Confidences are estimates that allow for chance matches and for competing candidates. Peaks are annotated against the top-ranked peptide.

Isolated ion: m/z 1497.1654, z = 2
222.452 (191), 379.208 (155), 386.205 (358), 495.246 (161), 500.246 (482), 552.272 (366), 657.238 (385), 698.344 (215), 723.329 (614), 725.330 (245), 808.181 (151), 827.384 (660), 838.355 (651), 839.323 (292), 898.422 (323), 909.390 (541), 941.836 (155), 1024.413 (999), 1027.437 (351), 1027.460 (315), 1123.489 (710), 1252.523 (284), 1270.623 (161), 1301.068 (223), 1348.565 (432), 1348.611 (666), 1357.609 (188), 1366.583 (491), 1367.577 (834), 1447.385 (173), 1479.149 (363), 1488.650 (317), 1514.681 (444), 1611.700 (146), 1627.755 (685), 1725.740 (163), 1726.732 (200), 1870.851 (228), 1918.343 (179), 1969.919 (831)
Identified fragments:
* 386.205 = b_4
* 495.246 = y_4
* 500.246 = b_5
* 552.272 = y_5
* 698.344 = b_7
* 723.329 = y_7
* 827.384 = b_8
* 838.355 = y_8
* 898.422 = b_9
* 909.390 = y_9
* 1024.413 = y_10
* 1027.460 = b_10
* 1123.489 = y_11
* 1252.523 = y_12
* 1348.565 = y_13-H2O
* 1366.583 = y_13
* 1488.650 = precursor-NH3 2+
* 1514.681 = b_14
* 1627.755 = b_15
* 1725.740 = y_16
* 1726.732 = y_16 M+1
* 1870.851 = b_17
* 1969.919 = b_18
Interpretation: SLGQNPTEAELQDMINEVDADGNGTIDF - 0.99
Mods: none; Theoretical neutral mass: 2992.3244 Da; Termini: one end was not made by the enzyme

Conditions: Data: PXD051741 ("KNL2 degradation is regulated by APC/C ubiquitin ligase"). Species of origin: Arabidopsis thaliana. The peptides come from proteins digested with trypsin. Mass spectrometer: maXis.